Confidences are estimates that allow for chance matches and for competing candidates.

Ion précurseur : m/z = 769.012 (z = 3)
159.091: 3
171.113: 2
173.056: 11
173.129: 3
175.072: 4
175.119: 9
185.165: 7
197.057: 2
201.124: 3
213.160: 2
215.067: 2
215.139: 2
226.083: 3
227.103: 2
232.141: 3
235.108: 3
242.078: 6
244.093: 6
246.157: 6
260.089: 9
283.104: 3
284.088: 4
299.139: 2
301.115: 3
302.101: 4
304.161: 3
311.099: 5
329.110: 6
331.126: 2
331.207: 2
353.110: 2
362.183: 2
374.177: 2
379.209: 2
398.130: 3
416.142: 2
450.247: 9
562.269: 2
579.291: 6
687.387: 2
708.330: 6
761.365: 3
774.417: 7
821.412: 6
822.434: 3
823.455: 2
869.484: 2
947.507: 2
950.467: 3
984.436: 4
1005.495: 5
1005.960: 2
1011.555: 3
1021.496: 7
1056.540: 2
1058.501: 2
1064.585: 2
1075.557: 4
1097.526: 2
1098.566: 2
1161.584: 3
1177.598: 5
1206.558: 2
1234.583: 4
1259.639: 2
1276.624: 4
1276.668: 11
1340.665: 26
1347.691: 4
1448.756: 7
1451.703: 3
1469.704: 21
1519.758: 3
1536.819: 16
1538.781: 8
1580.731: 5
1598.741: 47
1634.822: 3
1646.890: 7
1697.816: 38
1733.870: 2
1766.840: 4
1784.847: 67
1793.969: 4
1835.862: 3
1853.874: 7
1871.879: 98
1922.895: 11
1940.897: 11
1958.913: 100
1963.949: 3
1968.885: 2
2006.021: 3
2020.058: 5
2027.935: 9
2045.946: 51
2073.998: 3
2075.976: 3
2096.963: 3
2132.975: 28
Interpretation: GDSSSSSVEEYRAEIEEAGFR
Confidence: firm, 99%
Explained intensity: 71% | Bonds covered: 18 of 20 | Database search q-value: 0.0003 | Organism: Streptomyces rimosus | Order taken from the database: G1-D2, G19-F20
Peak labels: 175.12 y1, 379.21 y3, 450.25 y4, 579.29 y5, 708.33 y6, 821.41 y7, 950.47 y8, 1021.50 y9, 1177.60 y10, 1340.67 y11, 1469.70 y12, 1598.74 y13, 1697.82 y14, 1784.85 y15, 1871.88 y16, 1958.91 y17, 2045.95 y18, 2132.98 y19, 173.06 b2, 260.09 b3, 362.18 y3-NH3, 562.27 y5-NH3, 1451.70 y12-H2O, 1580.73 y13-H2O, 1766.84 y15-H2O, 1853.87 y16-H2O, 1940.90 y17-H2O, 2027.94 y18-H2O, 242.08 b3-H2O, 329.11 b4-H2O, 416.14 b5-H2O, 175.07 internal SS

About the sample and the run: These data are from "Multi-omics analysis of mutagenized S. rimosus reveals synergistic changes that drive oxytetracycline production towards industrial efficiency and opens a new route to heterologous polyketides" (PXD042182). The sample originates from Streptomyces rimosus subsp. rimosus. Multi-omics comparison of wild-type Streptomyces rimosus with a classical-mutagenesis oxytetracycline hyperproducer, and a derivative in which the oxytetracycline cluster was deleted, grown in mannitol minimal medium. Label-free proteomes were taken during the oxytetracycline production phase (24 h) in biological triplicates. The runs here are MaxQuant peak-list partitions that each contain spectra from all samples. The sample: material: cells. Enzymatic digestion was performed using trypsin. The data come from Q Exactive HF. Multiply charged fragments may be listed at their singly charged m/z, since the data were charge-deconvoluted.